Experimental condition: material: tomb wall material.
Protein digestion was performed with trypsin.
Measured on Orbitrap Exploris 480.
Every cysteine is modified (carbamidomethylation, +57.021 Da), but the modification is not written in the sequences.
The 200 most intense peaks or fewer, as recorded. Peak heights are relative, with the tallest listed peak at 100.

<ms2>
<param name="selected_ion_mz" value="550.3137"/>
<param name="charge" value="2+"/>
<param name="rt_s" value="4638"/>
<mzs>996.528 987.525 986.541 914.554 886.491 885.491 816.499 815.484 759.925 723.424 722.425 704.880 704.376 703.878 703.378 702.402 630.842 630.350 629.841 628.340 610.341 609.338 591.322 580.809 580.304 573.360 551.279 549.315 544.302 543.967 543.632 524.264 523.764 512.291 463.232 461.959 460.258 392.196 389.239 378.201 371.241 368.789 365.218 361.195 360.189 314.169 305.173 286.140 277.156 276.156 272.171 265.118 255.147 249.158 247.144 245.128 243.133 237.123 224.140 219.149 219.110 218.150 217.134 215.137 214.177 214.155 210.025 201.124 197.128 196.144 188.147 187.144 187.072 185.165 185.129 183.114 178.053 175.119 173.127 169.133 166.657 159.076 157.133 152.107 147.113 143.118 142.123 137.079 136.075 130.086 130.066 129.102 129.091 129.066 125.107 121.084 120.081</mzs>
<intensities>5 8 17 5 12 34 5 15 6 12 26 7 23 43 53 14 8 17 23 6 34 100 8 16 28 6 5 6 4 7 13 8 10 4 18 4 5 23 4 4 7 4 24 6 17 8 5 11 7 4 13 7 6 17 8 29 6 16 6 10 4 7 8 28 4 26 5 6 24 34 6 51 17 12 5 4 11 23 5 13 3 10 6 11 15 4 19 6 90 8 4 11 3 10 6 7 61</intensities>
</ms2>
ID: LTYLPFFAK 0.99
Modifications: none; Formula: C57H82N10O12; Explained intensity: 52%; Backbone bonds with an ion: 8 of 8; Measured neutral mass: 1098.613 Da
Peak assignments: 120.081 is imm(F), 121.084 is imm(F) 13C, 129.102 is y1-H2O+, 130.086 is y1-NH3+, 136.075 is imm(Y), 137.079 is imm(Y) 13C, 147.113 is y1+, 187.144 is a2+, 188.147 is a2+ 13C, 197.128 is b2-H2O+, 201.124 is y2-NH3+, 215.137 is b2+, 217.134 is internal PF-CO, 218.150 is y2+, 237.123 is internal TY-CO, 245.128 is internal PF, 249.158 is internal YL-CO, 265.118 is internal TY, 277.156 is internal YL, 305.173 is y5++, 360.189 is b3-H2O+, 361.195 is b3-H2O+ 13C, 365.218 is y3+, 378.201 is b3+, 392.196 is internal PFF, 463.232 is internal PFFA, 512.291 is y4+, 609.338 is y5+, 610.341 is y5+ 13C, 722.425 is y6+, 723.424 is y6+ 13C, 885.491 is y7+, 886.491 is y7+ 13C, 986.541 is y8+